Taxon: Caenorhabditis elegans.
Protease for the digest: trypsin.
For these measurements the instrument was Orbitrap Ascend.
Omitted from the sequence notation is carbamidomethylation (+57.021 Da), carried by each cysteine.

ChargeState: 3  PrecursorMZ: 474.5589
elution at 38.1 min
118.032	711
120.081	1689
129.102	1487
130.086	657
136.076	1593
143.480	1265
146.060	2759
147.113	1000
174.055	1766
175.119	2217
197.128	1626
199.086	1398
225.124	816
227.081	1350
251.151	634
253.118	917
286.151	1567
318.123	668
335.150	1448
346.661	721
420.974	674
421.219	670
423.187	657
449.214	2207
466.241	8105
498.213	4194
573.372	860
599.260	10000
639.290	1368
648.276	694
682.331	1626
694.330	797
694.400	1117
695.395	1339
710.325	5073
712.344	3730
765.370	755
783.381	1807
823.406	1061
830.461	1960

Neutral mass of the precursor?
Neutral mass = 3 × (m/z − 1.00728) = 1420.655 Da.

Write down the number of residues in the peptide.
Its length is 10 residues.

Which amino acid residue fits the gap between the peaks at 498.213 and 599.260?
Observed difference: 101.047. Matching residue: threonine (T). Residue mass: 101.048.

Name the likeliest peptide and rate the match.
REYW[Trp->Kynurenin]ALTYCR
Probability correct: 0.90
Lower-ranked matches: none in contention

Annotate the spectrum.
immonium Y (136.076); y1 (175.119); b2 (286.151); y2-NH3 (318.123); y2 (335.150); b5-H2O^2 (346.661); a3 (421.219); b3 (449.214); y3 (498.213); y4 (599.260); b4 (639.290); a5 (682.331); y5-H2O (694.330); b5 (710.325); y5 (712.344); y6-H2O (765.370); y6 (783.381); b6 (823.406)

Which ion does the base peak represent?
At m/z 599.260: y4, corresponding to the last 4 residues (TYCR), charge 1+.

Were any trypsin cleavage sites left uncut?
The missed-cleavage count is 1, with no cut after R1.

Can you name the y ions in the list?
y1, y2, y3, y4, y5 and y6.

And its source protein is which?
Condensin complex subunit 1 (dpy-28, Q9U2M1), residues 1011 to 1020.